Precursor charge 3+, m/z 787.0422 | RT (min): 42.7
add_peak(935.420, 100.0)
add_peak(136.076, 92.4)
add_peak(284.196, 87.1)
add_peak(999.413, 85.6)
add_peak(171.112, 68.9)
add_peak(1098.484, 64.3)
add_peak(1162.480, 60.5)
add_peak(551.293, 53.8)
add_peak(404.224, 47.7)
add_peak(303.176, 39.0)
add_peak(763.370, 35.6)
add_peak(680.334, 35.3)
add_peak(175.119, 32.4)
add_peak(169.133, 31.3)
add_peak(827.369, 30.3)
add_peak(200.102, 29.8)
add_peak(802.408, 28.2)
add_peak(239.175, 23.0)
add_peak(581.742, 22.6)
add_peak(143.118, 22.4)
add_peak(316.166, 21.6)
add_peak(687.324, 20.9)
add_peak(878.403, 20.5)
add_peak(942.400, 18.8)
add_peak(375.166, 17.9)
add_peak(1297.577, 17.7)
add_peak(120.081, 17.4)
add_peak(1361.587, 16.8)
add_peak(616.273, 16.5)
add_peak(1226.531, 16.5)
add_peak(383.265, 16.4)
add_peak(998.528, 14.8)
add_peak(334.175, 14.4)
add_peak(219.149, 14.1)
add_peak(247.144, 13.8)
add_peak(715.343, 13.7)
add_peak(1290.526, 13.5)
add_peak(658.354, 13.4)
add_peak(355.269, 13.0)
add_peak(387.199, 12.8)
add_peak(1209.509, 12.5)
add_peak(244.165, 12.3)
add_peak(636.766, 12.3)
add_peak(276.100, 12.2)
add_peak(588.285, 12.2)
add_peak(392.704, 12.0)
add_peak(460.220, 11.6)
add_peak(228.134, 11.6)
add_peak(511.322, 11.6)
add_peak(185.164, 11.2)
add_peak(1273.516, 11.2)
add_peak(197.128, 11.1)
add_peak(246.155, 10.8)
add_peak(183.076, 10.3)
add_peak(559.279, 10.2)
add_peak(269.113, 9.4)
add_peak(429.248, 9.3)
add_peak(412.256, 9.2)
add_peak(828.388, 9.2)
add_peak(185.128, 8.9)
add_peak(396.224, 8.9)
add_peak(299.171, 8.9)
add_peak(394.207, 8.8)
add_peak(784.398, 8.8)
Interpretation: VAIVGAM[Oxidation]SGPVAQYGDM[Oxidation]EFTGAR, 0.99
Mods: oxidation on M7 and oxidation on M17
Molecular formula: C101H159N27O34S2
Share of listed intensity explained: 81%
Bonds covered: 18 of 22
Measured neutral mass: 2358.105 Da
Peak annotations:
120.081,imm F
136.076,imm Y
143.118,a2
169.133,internal PV-CO
171.112,b2
175.119,y1
185.128,internal AI
197.128,internal PV
200.102,internal AQ
228.134,internal VGA
246.155,y2
276.100,internal GAM[Oxidation]
284.196,b3
299.171,internal VAQ
303.176,y3
355.269,a4
375.166,internal VGAM[Oxidation]
383.265,b4
387.199,y4-NH3
396.224,internal PVAQ
404.224,y4
511.322,b6
551.293,y5
581.742,y10++
636.766,y11-H2O++
658.354,b7
680.334,y6
763.370,y7-CH4SO
784.398,b9-H2O
802.408,b9
827.369,y7
878.403,y8-CH4SO
935.420,y9-CH4SO
942.400,y8
998.528,b11
999.413,y9
1098.484,y10-CH4SO
1162.480,y10
1273.516,y11-NH3
1290.526,y11
1297.577,y12-CH4SO
1361.587,y12

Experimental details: Digested with trypsin. Fragmentation: HCD; instrument: Q Exactive.